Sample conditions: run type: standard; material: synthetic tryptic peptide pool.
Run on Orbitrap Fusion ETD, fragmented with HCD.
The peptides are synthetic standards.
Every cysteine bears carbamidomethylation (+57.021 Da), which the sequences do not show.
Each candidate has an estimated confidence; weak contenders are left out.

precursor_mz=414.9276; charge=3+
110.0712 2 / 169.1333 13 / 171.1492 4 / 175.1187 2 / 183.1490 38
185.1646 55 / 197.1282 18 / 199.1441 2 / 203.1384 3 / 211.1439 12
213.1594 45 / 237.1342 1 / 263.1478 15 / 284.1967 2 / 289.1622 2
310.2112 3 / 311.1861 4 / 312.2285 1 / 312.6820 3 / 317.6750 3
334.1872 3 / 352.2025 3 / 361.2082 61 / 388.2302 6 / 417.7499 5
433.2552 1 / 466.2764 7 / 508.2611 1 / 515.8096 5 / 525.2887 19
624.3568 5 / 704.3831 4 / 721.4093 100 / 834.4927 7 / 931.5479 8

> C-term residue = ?
Arginine [R].

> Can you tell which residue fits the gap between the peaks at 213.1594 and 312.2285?
The interval measures 99.0691 and matches valine (V), residue mass 99.0684.

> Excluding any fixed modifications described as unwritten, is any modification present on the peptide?
No, none to report.

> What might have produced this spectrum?
1. IVVPIPVHVNR (near certain)

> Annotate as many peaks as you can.
y6 = 721.4093; y6 2+ = 361.2082; a2 = 185.1646; b2 = 213.1594; internal-PI-CO = 183.1490; y4 = 525.2887; internal-VP = 197.1282; y4 2+ = 263.1478; internal-VP-CO = 169.1333; internal-PI = 211.1439; y8 = 931.5479; y8 2+ = 466.2764; y7 = 834.4927; y3 = 388.2302; y5 = 624.3568; y7 2+ = 417.7499; y9 2+ = 515.8096; y8 3+ = 311.1861; y6-NH3 = 704.3831; internal-VV-CO = 171.1492; internal-VPI = 310.2112; internal-PVH = 334.1872; y5 2+ = 312.6820; y1 = 175.1187; y2 = 289.1622; immonium H = 110.0712; internal-VV = 199.1441; b3 = 312.2285; internal-PVHV = 433.2552; y4-NH3 = 508.2611; internal-VH = 237.1342